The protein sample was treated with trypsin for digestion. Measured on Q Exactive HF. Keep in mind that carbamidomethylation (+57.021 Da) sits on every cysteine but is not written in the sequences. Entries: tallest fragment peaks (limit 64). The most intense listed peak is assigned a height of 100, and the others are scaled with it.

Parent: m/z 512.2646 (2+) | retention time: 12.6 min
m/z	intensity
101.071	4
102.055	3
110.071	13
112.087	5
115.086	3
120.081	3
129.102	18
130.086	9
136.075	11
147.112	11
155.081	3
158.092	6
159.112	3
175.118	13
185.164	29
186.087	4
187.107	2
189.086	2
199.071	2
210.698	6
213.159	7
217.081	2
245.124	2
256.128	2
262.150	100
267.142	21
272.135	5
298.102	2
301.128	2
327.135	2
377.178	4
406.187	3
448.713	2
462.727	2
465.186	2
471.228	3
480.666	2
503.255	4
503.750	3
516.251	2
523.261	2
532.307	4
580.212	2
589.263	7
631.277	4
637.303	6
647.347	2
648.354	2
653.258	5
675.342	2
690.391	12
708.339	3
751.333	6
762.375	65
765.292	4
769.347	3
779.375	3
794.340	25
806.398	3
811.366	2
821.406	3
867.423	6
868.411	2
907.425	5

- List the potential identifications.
  VIYDRDSR
Certainty: almost certain

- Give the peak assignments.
  175.118 = y1; 262.150 = y2; 377.178 = y3; 267.142 = y4²⁺; 811.366 = y6; 406.187 = y6²⁺; 462.727 = y7²⁺; 213.159 = b2; 647.347 = b5; 762.375 = b6; 158.092 = y1-NH3; 245.124 = y2-NH3; 516.251 = y4-NH3; 631.277 = y5-NH3; 794.340 = y6-NH3; 907.425 = y7-NH3; 185.164 = a2; 503.255 = precursor-H2O²⁺; 503.750 = precursor-NH3²⁺; 272.135 = internal DR; 112.087 = imm R-NH3; 136.075 = imm Y
Probable second peptide in the scan: EDAANNYAR, 2+, precursor 512.23. Ions: 523.261 = y4; 637.303 = y5; 708.339 = y6; 779.375 = y7